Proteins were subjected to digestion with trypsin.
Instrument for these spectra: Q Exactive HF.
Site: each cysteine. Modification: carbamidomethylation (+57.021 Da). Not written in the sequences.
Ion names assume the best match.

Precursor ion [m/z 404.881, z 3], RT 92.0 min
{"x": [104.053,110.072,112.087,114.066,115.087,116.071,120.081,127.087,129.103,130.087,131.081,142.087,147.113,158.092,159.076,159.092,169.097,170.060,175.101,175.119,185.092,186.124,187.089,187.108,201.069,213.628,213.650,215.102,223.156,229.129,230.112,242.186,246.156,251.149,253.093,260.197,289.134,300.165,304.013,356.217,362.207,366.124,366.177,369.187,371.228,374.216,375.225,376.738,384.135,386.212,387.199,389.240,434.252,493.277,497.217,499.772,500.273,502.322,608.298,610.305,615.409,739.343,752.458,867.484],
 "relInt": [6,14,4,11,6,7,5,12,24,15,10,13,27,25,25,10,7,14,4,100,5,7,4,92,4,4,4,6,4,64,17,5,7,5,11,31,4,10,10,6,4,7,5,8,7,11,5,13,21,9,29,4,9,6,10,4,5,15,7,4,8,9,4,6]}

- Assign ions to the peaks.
  imm. M at 104.053 | imm. H at 110.072 | y1-H2O at 129.103 | y1-NH3 at 130.087 | y1 at 147.113 | a2 at 187.108 | b2 at 215.102 | y2-H2O at 242.186 | y2 at 260.197 | int IIE at 356.217 | int DHI at 366.177 | y3-H2O at 371.228 | y6++ at 376.738 | int MDH at 384.135 | y3 at 389.240 | y7++ at 434.252 | int HIIE at 493.277 | int MDHI at 497.217 | y8++ at 499.772 | y8++ M+1 at 500.273 | y4 at 502.322 | y5 at 615.409 | y6 at 752.458 | y7 at 867.484

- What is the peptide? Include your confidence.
  DVMDHIIELK
Estimated probability: 99%

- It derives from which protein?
  Replicative DNA helicase (dnaB, A0AAI8MMQ0), residues 155 to 164.

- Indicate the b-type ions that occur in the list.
  b2.

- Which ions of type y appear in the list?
  y1, y2, y3, y4, y5, y6, y7 and y8.